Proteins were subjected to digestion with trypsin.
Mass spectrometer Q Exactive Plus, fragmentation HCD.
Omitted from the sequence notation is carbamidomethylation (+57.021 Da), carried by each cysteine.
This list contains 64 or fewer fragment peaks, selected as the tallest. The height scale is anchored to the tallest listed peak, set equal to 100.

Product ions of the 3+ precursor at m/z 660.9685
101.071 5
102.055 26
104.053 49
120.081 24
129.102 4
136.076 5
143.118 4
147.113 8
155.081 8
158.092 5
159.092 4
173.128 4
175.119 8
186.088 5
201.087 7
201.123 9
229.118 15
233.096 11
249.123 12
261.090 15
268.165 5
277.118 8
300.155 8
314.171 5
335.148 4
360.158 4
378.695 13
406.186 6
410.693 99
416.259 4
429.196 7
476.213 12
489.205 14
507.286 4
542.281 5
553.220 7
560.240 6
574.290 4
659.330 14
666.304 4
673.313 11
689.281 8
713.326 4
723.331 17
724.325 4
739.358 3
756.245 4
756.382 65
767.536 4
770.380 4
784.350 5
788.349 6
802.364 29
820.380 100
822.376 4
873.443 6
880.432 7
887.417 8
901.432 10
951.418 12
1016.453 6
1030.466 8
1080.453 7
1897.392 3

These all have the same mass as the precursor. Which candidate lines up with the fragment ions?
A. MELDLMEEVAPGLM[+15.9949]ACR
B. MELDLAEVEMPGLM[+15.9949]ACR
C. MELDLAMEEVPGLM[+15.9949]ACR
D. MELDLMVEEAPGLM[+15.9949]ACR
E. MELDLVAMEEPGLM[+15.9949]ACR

Option B, MELDLAEVEMPGLM[+15.9949]ACR. Tally of matched b and y ions: 11 for A, 17 for B, 12 for C, 11 for D and 11 for E.

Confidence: 0.99
Labelled peaks:
175.119  y1
335.148  y2
406.186  y3
553.220  y4
277.118  y4^2
666.304  y5
723.331  y6
820.380  y7
410.693  y7^2
951.418  y8
476.213  y8^2
1080.453  y9
261.090  b2
489.205  b4
802.364  b7
901.432  b8
1030.466  b9
158.092  y1-17
659.330  y6-64
756.382  y7-64
378.695  y7-64^2
887.417  y8-64
784.350  b7-18
233.096  a2
873.443  a8
155.081  internal-PG
201.087  internal-AE
201.123  internal-LD-28
229.118  internal-LD
268.165  internal-PGL
300.155  internal-DLA
314.171  internal-LAE
360.158  internal-VEM
429.196  internal-DLAE
102.055  imm. E
104.053  imm. M